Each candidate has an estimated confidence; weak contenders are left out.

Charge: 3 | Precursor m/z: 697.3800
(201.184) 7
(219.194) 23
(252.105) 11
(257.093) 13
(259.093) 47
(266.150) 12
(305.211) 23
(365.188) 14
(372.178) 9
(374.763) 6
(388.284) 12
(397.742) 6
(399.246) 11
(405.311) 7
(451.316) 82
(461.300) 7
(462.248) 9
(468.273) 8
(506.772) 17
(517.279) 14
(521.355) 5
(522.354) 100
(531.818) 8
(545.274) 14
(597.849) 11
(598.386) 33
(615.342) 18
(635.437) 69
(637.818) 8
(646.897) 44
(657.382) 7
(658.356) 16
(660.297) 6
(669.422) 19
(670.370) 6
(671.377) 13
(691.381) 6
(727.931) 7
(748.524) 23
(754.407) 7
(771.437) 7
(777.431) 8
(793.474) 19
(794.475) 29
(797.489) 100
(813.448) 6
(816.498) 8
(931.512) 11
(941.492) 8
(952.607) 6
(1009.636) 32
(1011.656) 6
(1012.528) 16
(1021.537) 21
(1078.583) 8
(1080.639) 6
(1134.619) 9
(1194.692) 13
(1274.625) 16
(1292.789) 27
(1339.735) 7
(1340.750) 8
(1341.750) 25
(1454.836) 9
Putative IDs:
- (+304.21)-YFPTQAFN(+0.98)FAFK(+304.21) (prob. 99%)
Formula: C89[13C]14H144N20[15N]2O24 | Theoretical neutral mass: 2089.1134 Da | Precursor mass error: +2.3 ppm | Protein: ADP/ATP translocase (PTTT1_LOCUS19544, A0A8J9X2W8) | Order not fixed by the main ion series: P3-T4
Explained peaks:
305.211: whole tag
451.316: y1
468.273: b1
598.386: y2
615.342: b2
660.297: internal PTQAFN(+0.98)
669.422: y3
691.381: precursor-H2O+++
813.448: b4
816.498: y4
931.512: y5
941.492: b5
1012.528: b6
1078.583: y6
1274.625: b8

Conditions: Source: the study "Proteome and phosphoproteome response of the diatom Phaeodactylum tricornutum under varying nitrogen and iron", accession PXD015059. Source organism: Phaeodactylum tricornutum. Sample conditions: material: cells. The proteins underwent trypsin digestion. Instrument: LTQ Orbitrap Velos.